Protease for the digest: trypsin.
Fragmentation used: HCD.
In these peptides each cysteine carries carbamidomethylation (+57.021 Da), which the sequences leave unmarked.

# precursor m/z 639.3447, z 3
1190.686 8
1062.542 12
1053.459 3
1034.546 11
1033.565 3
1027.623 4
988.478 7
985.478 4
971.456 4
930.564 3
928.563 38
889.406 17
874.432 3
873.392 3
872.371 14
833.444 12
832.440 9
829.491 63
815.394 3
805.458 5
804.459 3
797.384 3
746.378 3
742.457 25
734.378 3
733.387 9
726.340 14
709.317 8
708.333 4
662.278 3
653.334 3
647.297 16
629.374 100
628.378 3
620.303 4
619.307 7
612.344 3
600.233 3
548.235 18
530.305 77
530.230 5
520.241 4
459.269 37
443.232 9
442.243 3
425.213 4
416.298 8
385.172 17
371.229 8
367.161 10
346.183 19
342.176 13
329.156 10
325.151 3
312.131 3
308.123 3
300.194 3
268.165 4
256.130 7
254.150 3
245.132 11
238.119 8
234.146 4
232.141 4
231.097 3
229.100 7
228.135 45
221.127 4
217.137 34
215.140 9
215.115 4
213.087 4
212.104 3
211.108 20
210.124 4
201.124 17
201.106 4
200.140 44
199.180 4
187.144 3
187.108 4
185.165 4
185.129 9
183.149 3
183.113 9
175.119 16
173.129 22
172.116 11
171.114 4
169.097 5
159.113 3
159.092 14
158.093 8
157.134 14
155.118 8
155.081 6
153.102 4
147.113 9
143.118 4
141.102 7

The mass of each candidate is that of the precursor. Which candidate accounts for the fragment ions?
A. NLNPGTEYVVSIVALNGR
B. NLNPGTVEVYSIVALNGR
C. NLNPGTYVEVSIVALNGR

Option A. Count of matched b and y ions: 16 for A, 10 for B and 12 for C.

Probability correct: 0.99
Annotated peaks: 143.118 -> int VA-CO, 155.081 -> int PG, 157.134 -> int AL-CO, 158.093 -> y1-NH3+, 159.113 -> int VS-CO, 169.097 -> int VS-H2O, 171.114 -> int VA, 173.129 -> int SI-CO, 175.119 -> y1+, 183.113 -> int SI-H2O, 185.129 -> int AL, 187.108 -> int VS, 200.140 -> a2+, 201.124 -> int SI, 210.124 -> b2-H2O+, 211.108 -> b2-NH3+, 212.104 -> int NP, 213.087 -> int TE-H2O, 215.115 -> y2-NH3+, 228.135 -> b2+, 231.097 -> int TE, 232.141 -> y2+, 238.119 -> int PGT-H2O, 256.130 -> int PGT, 300.194 -> int VSI, 325.151 -> b3-NH3+, 329.156 -> y3-NH3+, 342.176 -> b3+, 346.183 -> y3+, 371.229 -> int SIVA, 385.172 -> int PGTE, 442.243 -> y4-NH3+, 459.269 -> y4+, 530.305 -> y5+, 548.235 -> int PGTEY, 612.344 -> y6-NH3+, 629.374 -> y6+, 708.333 -> b7-H2O+, 709.317 -> b7-NH3+, 726.340 -> b7+, 742.457 -> y7+, 829.491 -> y8+, 872.371 -> b8-NH3+, 889.406 -> b8+, 928.563 -> y9+, 971.456 -> b9-NH3+, 988.478 -> b9+, 1027.623 -> y10+, 1190.686 -> y11+